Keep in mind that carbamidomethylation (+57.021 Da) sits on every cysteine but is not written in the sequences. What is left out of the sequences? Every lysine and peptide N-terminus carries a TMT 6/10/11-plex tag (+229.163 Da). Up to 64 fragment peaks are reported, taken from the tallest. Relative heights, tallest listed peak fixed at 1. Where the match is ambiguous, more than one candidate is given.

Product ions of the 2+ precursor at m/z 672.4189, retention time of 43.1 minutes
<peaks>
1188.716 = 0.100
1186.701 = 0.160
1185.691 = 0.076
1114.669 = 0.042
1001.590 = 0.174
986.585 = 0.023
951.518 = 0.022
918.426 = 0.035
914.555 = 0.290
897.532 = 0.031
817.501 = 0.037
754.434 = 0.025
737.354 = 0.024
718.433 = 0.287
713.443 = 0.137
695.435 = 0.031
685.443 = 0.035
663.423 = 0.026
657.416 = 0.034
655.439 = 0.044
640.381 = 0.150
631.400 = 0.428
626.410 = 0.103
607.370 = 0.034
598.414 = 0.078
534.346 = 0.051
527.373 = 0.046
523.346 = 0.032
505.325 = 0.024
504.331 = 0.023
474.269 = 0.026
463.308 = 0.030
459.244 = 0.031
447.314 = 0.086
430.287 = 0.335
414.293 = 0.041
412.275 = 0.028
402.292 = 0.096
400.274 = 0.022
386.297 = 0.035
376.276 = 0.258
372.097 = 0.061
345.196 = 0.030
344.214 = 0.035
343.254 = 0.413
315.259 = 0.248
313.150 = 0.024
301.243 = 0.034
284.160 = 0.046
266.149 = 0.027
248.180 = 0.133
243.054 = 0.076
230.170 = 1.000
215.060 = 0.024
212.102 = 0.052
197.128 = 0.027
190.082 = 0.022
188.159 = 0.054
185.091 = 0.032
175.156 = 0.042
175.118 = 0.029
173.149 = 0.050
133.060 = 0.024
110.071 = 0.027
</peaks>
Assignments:
- y1 +K, 376.276
- y2 +A, 447.314
- y3 +S, 534.346
- y4 +P, 631.400
- y5 +S, 718.433
- y6 +V, 817.501
- y7 +P, 914.555
- y8 +S, 1001.590
- b1 +L, 343.254
- b2 +S, 430.287
- b4 +PV, 626.410
- b5 +S, 713.443
- b7 +PS, 897.532
- b2-H2O, 412.275
- b5-H2O, 695.435
- a1, 315.259
- a2, 402.292
- a4, 598.414
- a5, 685.443
- precursor-H2O 2+, 663.423
- SP internal, 185.091
- PV internal, 197.128
- SPV-H2O internal, 266.149
- SPV internal, 284.160
- tag ion, 230.170
Suggested sequence: LSPVSPSAK (99%)
Modified residues: only the fixed ones; Calculated monoisotopic mass: 1342.8226 Da; Intensity explained: 71%; Bonds covered: 8 of 8; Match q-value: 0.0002; Organism: Mus musculus

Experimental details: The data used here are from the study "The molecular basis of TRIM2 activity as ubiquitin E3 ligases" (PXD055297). The study's record names Homo sapiens and Mus musculus. The sample: method: TMT isobaric labelling, high pH reversed-phase fractionation, nanoLC-MS/MS DDA; fraction: fraction 3. Proteins were digested with trypsin. Fragmentation was carried out by HCD.